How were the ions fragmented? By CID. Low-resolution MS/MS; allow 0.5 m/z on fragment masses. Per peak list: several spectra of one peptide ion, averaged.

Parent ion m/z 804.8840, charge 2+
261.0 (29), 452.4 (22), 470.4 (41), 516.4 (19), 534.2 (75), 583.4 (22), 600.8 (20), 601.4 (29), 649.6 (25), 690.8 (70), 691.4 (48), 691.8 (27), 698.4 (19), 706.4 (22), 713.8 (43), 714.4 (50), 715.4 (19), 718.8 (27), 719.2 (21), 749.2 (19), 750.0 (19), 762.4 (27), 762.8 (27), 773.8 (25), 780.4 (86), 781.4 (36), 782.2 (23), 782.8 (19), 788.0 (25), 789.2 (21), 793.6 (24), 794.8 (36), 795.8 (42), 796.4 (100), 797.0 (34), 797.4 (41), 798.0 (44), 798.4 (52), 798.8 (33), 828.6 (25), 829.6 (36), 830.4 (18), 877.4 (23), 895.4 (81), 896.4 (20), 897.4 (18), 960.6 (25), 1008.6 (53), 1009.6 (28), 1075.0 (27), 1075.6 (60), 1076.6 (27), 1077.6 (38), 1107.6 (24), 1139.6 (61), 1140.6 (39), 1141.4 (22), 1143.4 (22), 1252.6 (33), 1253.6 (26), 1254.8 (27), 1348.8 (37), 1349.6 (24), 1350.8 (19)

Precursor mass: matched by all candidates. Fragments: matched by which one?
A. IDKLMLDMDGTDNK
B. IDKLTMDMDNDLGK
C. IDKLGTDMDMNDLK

Selected: A, IDKLMLDMDGTDNK. b and y ions that find a matching peak: 16 for A, 4 for B and 5 for C.

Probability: 99%
Labelled peaks: y7 (780.4), y8 (895.4), y5 (534.2), y12^2+ (690.8), y10 (1139.6), b9 (1075.6), y9 (1008.6), b6 (714.4), parent-H2O^2+ (795.8), b4 (470.4), y10 isotope (1140.6), b12 (1348.8), b7 (829.6), y7 isotope (781.4), y11 (1252.6), y2 (261.0), b5 (601.4), y9 isotope (1009.6), b9 isotope (1076.6), y7-H2O (762.4), y11 isotope (1253.6), y6 (649.6), b8 (960.6), y8-H2O (877.4), b5-H2O (583.4), b4-H2O (452.4), y8 isotope (896.4), y5-H2O (516.4), b6 isotope (715.4), b7 isotope (830.4)